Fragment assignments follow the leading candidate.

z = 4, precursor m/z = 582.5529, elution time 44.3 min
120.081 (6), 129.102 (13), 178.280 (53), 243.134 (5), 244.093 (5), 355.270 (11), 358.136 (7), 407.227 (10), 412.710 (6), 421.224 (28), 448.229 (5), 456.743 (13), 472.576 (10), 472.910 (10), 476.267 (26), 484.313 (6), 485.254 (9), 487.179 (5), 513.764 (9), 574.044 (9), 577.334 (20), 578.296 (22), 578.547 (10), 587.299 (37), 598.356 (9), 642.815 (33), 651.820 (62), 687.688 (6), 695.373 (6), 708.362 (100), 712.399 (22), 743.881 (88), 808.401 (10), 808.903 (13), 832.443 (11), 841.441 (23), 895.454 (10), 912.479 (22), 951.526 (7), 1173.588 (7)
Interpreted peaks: y7 = 832.443; y8++ +H = 485.254; y9++ +G = 513.764; y10 +F = 1173.588; y10++ = 587.299; y11++ +E = 651.820; y12++ +L = 708.362; y12+++ = 472.576; y13++ +A = 743.881; y14++ +E = 808.401; b3 +KLI = 355.270; b4 +E = 484.313; b5 +N = 598.356; b6 +N = 712.399; b7 +E = 841.441; b7++ = 421.224; b8 +A = 912.479; b8++ = 456.743; y1-H2O = 129.102; b6-NH3 = 695.373; b7-NH3++ = 412.710; b8-NH3 = 895.454; b8-NH3++ = 448.229; parent-NH3++++ = 578.296; int IE = 243.134; int EN = 244.093; int ENN = 358.136; int ENNE = 487.179; Imm-F = 120.081; y12+++ isotope = 472.910; parent-NH3++++ isotope = 578.547; y14++ isotope = 808.903
Putative peptide: KLIENNEALEFGHSLEDQIK
Conf.: confident
Modifications: none | Elemental formula: C102H163N27O35 | Calculated monoisotopic mass: 2326.1805 Da | Cleavages seen: 11 of 19 | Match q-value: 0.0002 | Observed mass: 2326.182 Da

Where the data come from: The sample under study is from Bacillus subtilis subsp. subtilis str. 168. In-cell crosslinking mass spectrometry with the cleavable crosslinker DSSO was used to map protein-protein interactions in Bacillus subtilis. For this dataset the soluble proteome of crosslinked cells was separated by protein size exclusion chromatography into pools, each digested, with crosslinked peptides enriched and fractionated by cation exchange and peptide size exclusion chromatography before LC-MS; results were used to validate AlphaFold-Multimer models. Proteins were proteolysed with trypsin. Instrument = Orbitrap Fusion Lumos.